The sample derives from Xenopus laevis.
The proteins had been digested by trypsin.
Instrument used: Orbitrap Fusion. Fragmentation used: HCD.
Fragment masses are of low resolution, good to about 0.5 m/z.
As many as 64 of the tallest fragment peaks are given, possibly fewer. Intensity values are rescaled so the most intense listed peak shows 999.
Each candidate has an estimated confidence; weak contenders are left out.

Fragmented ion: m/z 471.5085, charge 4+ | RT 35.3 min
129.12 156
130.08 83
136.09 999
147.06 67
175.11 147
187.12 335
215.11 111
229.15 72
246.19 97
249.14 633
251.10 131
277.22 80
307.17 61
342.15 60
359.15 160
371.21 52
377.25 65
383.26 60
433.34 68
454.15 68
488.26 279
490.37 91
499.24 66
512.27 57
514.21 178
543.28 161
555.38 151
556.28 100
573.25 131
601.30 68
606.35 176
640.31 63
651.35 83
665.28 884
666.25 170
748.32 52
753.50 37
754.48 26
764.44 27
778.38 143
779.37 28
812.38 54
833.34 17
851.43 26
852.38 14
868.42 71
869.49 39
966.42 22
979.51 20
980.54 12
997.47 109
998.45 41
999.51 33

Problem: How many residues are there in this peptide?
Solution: 16 amino acid residues.

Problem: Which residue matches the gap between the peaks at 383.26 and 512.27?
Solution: The interval measures 129.01 and matches glutamate (E), residue mass 129.04.

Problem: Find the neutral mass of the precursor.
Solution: Neutral mass = 4 × (m/z − 1.00728) = 1882.005 Da.

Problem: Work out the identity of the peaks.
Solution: 147.06 y1 +K | 246.19 y2 +V | 383.26 y3 +H | 512.27 y4 +E | 640.31 y5 +K | 753.50 y6 +I | 377.25 y6(2+) | 997.47 y8 +ED | 606.35 y10(2+) +TL | 371.21 b3 +KEL | 573.25 b5 +DS | 129.12 y1-H2O | 229.15 y2-NH3 | 851.43 y7-NH3 | 979.51 y8-H2O | 490.37 y8-H2O(2+) | 852.38 y7-NH3 M+1 | 980.54 y8-H2O M+1

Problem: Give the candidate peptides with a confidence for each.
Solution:
1. KELDSVTLEDIKEHVK, probability 0.99

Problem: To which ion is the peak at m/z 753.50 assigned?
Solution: It is y6 at m/z 753.50: the last 6 residues (IKEHVK), charge 1+.

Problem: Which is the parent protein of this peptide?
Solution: 26S proteasome non-ATPase regulatory subunit 3 (XELAEV_18043155mg, A0A974H2J6), residues 78 to 93; the same sequence is also encoded elsewhere (other genes: 2).

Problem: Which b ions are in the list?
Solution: b3 and b5.